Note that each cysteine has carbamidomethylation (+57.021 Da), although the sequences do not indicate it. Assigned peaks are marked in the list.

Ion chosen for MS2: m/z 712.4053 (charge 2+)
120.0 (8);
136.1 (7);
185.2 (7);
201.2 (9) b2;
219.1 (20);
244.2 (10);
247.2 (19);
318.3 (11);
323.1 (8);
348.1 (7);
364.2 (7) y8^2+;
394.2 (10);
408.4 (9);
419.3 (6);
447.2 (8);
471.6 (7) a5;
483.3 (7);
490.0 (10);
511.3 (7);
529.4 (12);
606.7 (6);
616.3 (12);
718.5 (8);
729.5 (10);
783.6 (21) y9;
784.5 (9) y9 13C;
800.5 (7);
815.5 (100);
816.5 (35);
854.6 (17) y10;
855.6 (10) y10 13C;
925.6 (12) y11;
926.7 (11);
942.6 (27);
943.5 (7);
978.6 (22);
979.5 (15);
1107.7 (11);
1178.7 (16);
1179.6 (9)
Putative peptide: TVQGLAAGAAPAAGLR
Estimated probability: 90%
Elemental formula: C61H106N20O19
Error: +1.2 ppm
Explained intensity: 17%
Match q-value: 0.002
From protein: Cysteine repeat modular protein B (TGRH88_015880, A0A7J6KC99)
Organism: Toxoplasma gondii
Precursor neutral mass: 1422.796 Da
Order not fixed by the main ion series: T1-V2, Q3-L5, A9-R16

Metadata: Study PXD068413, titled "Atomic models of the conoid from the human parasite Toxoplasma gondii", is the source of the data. Organism: Toxoplasma gondii. Proteins were cut into peptides with trypsin. Acquisition was done on Orbitrap Eclipse. Expect fragment mass errors of up to 0.5 m/z.